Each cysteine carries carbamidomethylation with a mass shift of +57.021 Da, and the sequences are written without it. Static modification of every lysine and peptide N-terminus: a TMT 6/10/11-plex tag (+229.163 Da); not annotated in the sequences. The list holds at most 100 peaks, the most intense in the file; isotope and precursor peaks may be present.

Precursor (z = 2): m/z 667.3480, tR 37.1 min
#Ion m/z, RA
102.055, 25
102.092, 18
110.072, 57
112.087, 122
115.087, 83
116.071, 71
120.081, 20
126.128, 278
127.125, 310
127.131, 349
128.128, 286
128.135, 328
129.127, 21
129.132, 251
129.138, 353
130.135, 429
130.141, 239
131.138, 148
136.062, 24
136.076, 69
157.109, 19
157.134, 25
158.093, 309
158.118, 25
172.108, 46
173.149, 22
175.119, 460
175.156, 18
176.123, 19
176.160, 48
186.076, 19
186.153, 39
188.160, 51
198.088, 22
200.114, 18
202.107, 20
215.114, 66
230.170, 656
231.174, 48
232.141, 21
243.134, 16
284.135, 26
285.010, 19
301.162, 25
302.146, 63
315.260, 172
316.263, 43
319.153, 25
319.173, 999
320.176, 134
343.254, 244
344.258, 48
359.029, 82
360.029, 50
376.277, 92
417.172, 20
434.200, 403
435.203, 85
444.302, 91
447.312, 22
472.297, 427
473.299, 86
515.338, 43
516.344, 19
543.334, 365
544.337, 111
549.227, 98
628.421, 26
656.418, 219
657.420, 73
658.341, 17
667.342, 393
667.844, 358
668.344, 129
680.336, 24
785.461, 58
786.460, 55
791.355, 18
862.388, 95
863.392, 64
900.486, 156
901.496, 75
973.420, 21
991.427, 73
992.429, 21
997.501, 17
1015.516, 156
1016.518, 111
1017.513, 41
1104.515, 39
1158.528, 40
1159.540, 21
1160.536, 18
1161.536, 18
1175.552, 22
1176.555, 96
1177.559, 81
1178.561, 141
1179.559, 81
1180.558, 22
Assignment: LEAIEDDSGR (confidence 90%)
PTMs: only the fixed ones; Precursor mass error: +6.8 ppm; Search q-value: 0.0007; Protein: Ubiquitin carboxyl-terminal hydrolase 14 (Usp14, Q9JMA1); Protein's organism: Mus musculus; Neutral mass: 1332.681 Da; Order not fixed by the main ion series: none
Fragment assignments: 319.17 (y3), 230.17 (tag ion), 175.12 (y1), 130.14 (reporter ion), 472.30 (b2), 434.20 (y4), 667.34 (precursor++), 543.33 (b3), 667.84 (precursor++ isotope), 129.14 (reporter ion), 127.13 (reporter ion), 128.14 (reporter ion), 127.13 (reporter ion), 158.09 (y1-NH3), 128.13 (reporter ion), 126.13 (reporter ion), 129.13 (reporter ion), 343.25 (b1), 130.14 (reporter ion), 656.42 (b4), 315.26 (a1), 1015.52 (b7), 900.49 (b6), 131.14 (reporter ion), 320.18 (y3 isotope), 668.34 (precursor++ 2nd isotope), 112.09 (immonium R-NH3), 544.34 (b3 isotope), 1016.52 (b7 isotope), 549.23 (y5), 862.39 (y8), 444.30 (a2), 473.30 (b2 isotope), 435.20 (y4 isotope), 901.50 (b6 isotope), 657.42 (b4 isotope), 991.43 (y9), 215.11 (y2-NH3), 863.39 (y8 isotope), 302.15 (y3-NH3), 785.46 (b5), 786.46 (b5 isotope), 231.17 (tag ion isotope), 344.26 (b1 isotope), 515.34 (a3), 316.26 (a1 isotope), 1017.51 (b7 2nd isotope), 628.42 (a4), 102.06 (immonium E), 301.16 (y3-H2O), 992.43 (y9 isotope), 232.14 (y2), 129.13 (reporter ion), 973.42 (y9-H2O), 417.17 (y4-NH3), 516.34 (a3 isotope), 157.11 (y1-H2O), 176.12 (y1 isotope), 791.36 (y7), 658.34 (precursor-H2O++), 997.50 (b7-H2O), 243.13 (int IE)

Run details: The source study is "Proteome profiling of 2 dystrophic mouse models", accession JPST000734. Organism: Mus musculus. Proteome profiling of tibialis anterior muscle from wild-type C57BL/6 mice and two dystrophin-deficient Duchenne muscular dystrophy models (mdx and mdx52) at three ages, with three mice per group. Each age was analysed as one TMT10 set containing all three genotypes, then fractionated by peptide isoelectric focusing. Conditions of this sample: strain: C57BL/6 background; material: tibialis anterior muscle; health: mixed: healthy and Duchenne muscular dystrophy models; time: 80 weeks of age; multiplexed genotypes: wild type, mdx, mdx52 (3 mice each); fraction: IEF fraction 07. The enzyme used for digestion was trypsin. Note that the data were acquired on Q Exactive with HCD fragmentation.